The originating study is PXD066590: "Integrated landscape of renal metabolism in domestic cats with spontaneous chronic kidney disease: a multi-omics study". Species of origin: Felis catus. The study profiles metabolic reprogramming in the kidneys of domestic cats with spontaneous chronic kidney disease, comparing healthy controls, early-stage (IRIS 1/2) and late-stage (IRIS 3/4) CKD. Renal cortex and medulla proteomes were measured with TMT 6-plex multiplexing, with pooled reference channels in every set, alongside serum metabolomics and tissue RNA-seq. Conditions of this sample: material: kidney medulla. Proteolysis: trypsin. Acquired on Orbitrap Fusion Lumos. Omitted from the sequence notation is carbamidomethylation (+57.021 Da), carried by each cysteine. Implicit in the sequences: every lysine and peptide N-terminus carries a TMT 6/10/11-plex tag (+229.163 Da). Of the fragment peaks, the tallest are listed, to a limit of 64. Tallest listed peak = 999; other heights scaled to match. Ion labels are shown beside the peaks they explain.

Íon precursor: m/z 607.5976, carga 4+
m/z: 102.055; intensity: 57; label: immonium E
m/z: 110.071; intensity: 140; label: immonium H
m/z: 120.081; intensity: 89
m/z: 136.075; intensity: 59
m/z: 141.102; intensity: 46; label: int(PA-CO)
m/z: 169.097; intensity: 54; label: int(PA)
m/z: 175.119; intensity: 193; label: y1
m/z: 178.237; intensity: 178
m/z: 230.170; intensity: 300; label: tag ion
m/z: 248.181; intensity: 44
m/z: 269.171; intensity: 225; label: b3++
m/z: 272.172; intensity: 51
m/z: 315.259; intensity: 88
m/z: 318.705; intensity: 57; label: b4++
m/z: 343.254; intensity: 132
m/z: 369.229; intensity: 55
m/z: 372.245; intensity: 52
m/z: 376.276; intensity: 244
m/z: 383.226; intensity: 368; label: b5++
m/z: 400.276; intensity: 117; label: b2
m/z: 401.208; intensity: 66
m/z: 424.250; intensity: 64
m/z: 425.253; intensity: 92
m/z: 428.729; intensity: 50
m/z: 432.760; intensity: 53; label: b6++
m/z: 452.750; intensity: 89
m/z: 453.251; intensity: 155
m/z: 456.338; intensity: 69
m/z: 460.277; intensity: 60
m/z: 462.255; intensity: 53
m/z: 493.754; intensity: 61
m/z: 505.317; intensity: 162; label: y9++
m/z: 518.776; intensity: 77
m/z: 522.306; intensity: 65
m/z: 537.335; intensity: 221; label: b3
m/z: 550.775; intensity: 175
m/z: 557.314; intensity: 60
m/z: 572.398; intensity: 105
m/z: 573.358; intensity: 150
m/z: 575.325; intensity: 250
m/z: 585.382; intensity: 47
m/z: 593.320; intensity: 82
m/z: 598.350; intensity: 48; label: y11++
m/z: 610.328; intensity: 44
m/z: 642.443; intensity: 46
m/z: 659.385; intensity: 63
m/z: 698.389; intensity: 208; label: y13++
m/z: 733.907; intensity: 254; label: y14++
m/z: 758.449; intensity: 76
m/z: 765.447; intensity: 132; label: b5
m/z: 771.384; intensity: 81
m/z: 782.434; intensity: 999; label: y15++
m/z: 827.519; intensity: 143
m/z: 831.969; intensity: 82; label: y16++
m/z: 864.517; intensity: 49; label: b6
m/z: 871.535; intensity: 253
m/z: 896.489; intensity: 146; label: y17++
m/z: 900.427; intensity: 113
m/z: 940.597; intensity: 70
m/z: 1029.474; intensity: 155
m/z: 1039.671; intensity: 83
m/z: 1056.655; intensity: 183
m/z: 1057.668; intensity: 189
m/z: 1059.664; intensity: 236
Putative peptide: GIHVEVPAAEADRLGPLQVAR (0.98)
PTMs: only the fixed ones; Mass error: +0.7 ppm; Bond coverage: 10 of 20; Species: Felis catus; Neutral mass: 2426.361 Da; Stretches of unproven order: G1-I2, A9-E10, A11-D12, R13-A20